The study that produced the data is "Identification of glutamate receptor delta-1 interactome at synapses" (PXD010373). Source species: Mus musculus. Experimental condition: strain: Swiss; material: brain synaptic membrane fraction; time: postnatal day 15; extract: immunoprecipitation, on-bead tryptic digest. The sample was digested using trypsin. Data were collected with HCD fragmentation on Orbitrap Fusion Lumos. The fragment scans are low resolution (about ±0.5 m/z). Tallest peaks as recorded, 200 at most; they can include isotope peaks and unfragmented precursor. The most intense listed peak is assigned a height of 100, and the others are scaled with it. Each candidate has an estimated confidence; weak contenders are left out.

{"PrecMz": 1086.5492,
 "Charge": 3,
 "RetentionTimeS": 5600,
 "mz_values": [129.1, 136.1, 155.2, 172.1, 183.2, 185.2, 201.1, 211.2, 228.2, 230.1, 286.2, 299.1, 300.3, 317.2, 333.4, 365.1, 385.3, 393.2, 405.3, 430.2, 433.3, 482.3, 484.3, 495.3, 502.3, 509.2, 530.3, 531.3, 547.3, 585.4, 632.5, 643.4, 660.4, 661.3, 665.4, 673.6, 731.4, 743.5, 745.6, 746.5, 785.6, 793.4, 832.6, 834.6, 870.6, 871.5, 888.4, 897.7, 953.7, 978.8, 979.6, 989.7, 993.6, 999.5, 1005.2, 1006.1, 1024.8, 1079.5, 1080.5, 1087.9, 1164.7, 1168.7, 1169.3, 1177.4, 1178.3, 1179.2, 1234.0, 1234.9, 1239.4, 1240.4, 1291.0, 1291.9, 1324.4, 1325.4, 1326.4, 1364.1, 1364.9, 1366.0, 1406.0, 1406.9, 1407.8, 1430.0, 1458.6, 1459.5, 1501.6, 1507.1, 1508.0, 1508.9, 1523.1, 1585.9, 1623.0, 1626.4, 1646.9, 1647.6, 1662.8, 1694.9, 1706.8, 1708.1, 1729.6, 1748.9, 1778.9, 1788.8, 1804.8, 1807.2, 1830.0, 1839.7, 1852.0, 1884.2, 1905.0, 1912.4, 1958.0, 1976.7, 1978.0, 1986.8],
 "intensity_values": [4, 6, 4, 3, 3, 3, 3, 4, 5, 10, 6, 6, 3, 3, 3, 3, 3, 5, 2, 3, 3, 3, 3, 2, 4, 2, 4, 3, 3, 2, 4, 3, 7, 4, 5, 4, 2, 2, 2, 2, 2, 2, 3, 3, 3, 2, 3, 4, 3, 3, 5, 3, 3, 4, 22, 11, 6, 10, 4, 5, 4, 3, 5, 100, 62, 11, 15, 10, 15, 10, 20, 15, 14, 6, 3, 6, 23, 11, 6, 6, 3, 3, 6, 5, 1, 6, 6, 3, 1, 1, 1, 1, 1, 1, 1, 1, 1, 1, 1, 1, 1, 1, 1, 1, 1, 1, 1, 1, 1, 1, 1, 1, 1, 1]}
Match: GSTPGMFNLPVSLYVTSQSEVLVADRGNYR, probability 0.90
Formula: C143H225N39O46S
Bonds covered: 11 of 29
From protein: E3 ubiquitin-protein ligase TRIM32 (Trim32, Q8CH72)
Position in protein: 367-396
Organism: Mus musculus
Residues the ladder does not order: G1-T3, P4-G5, M6-F7, P10-V11, S12-Y14, T16-A24, G27-R30
Identified fragments: 136.1: Y immonium, 228.2: b(3)-H2O, 333.4: y(5)++, 509.2: y(4), 660.4: b(7)-H2O, 665.4: y(5), 897.7: y(16)++, 1005.2: y(27)+++, 1079.5: y(19)++, 1177.4: y(21)++, 1234.0: y(22)++, 1239.4: b(24)++, 1291.0: y(23)++, 1430.0: y(25)++, 1694.9: y(15)